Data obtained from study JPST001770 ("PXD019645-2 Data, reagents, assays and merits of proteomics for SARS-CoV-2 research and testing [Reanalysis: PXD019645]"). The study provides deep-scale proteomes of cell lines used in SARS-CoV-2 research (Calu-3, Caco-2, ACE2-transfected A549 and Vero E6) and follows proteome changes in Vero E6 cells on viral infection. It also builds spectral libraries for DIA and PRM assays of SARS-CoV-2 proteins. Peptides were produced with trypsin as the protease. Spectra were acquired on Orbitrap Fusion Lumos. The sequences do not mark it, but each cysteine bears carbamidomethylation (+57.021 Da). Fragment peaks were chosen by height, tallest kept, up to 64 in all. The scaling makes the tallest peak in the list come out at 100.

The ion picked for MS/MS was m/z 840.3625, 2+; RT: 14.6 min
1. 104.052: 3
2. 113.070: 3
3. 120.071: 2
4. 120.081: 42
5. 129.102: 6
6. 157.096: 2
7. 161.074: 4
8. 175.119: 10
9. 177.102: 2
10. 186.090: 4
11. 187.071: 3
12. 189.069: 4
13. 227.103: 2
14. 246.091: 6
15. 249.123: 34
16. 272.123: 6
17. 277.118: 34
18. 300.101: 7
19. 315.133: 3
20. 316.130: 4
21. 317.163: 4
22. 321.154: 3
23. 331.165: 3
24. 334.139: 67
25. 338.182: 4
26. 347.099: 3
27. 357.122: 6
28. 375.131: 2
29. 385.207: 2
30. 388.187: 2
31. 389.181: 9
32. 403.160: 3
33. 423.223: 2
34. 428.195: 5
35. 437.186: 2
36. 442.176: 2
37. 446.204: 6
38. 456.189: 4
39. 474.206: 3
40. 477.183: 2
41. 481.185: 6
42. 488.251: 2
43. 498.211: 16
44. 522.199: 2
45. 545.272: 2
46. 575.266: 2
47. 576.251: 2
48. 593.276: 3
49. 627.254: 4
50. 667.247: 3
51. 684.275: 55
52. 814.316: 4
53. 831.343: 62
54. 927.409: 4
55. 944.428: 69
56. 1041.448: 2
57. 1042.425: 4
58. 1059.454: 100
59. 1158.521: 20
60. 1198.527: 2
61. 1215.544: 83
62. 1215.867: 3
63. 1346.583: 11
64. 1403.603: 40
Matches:
1. FEGMGVDLFGECYR | very strong, 99%
Formula: C74H106N18O23S2
Error: -0.9 ppm
Intensity explained: 89%
Bonds covered: 12 of 13
Observed mass: 1678.710 Da
Peak identities: 175.12: y(1), 338.18: y(2), 498.21: y(3), 627.25: y(4), 684.28: y(5), 831.34: y(6), 944.43: y(7), 1059.45: y(8), 1158.52: y(9), 1215.54: y(10), 1346.58: y(11), 1403.60: y(12), 277.12: b(2), 334.14: b(3), 522.20: b(5), 321.15: y(2)-NH3, 481.19: y(3)-NH3, 667.25: y(5)-NH3, 814.32: y(6)-NH3, 927.41: y(7)-NH3, 1041.45: y(8)-H2O, 1042.43: y(8)-NH3, 1198.53: y(10)-NH3, 316.13: b(3)-H2O, 249.12: a(2), 129.10: internal GV-CO, 157.10: internal GV, 161.07: internal GM-CO, 187.07: internal EG, 189.07: internal GM, 246.09: internal GMG, 272.12: internal GVD, 347.10: internal GEC, 375.13: internal EGMG, 385.21: internal GVDL, 104.05: imm(M), 120.08: imm(F)